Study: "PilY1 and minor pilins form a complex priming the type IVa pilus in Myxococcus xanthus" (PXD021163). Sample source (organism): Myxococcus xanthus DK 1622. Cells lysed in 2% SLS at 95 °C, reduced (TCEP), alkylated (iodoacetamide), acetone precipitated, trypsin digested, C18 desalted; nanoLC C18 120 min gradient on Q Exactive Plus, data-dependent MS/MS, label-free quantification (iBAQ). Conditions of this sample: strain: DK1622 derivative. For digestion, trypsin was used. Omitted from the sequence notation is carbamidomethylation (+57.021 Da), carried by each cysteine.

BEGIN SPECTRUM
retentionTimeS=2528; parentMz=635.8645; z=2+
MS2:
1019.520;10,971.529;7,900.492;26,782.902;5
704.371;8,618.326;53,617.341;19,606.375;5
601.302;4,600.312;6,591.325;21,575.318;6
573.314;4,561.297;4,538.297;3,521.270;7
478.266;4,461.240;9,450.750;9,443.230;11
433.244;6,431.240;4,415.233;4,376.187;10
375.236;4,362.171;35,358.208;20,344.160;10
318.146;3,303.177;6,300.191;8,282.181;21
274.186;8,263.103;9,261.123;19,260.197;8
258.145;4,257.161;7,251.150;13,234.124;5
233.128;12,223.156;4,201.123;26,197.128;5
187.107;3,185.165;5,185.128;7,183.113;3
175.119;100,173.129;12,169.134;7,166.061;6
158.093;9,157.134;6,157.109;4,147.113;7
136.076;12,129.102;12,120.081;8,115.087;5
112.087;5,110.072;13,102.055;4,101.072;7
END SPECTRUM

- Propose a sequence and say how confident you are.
  LSVAPVTATHFK
Posterior probability: 99%

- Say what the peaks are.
    110.07 immonium H
  120.08 immonium F
  129.10 y1-H2O
  147.11 y1
  173.13 a2
  183.11 b2-H2O
  201.12 b2
  258.15 int(SVA)
  282.18 b3-H2O
  300.19 b3
  431.24 y3
  450.75 y8^2
  704.37 y6
  900.49 y8
  971.53 y9